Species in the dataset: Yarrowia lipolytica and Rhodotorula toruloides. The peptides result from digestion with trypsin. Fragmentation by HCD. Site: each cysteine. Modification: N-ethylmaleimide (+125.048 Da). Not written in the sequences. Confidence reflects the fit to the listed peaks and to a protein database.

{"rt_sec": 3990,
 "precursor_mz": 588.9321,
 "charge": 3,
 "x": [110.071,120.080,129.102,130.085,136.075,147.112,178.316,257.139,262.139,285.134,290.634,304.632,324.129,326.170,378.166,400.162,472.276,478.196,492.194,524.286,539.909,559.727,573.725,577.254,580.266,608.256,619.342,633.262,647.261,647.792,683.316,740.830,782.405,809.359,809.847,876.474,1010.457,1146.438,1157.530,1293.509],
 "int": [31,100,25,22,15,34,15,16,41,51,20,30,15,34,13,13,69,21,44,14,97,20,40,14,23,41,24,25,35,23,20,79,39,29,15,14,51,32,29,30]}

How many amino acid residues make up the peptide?
Number of residues: 13.

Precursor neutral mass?
From (m/z − 1.00728) × 3 we get 1763.774 Da.

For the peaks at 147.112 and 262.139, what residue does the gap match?
The gap is 115.027, which matches aspartate (D), residue mass 115.027.

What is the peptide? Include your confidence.
1. FHDAHFCYFPLDK [almost certain]

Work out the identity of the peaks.
147.112 y1+, 262.139 y2+, 472.276 y4+, 619.342 y5+, 782.405 y6+, 1010.457 y7+, 1157.530 y8+, 647.792 y9++, 683.316 y10++, 740.830 y11++, 809.359 y12++, 539.909 y12+++, 285.134 b2+, 400.162 b3+, 608.256 b5+, 304.632 b5++, 378.166 b6++, 492.194 b7++, 1146.438 b8+, 573.725 b8++, 1293.509 b9+, 647.261 b9++, 809.847 b12++, 129.102 y1-H2O+, 130.085 y1-NH3+, 257.139 a2+, 324.129 int HDA, 326.170 int PLD, 110.071 Imm-H, 120.080 Imm-F, 136.075 Imm-Y